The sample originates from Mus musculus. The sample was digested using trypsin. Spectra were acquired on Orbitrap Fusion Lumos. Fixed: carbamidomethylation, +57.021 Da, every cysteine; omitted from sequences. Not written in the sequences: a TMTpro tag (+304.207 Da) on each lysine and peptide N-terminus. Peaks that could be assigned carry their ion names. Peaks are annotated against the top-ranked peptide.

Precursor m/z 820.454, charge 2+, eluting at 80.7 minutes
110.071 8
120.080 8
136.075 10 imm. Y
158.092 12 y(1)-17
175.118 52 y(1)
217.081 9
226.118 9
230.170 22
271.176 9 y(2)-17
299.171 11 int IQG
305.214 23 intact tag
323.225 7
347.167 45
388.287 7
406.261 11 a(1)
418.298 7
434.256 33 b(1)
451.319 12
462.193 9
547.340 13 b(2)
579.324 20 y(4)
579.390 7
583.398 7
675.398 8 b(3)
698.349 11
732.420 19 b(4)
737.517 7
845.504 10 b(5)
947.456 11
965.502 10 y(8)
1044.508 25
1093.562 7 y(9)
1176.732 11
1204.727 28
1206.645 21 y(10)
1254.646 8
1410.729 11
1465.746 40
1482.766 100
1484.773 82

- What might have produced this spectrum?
  EIQGISEQYLR
ID confidence: 99%
Close rivals: nothing close

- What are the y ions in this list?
  y1, y4, y8, y9 and y10.

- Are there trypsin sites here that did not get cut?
  No missed sites.

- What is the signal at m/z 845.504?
  m/z 845.504 is labelled b(5), which refers to the first 5 residues (EIQGI), charge 1+.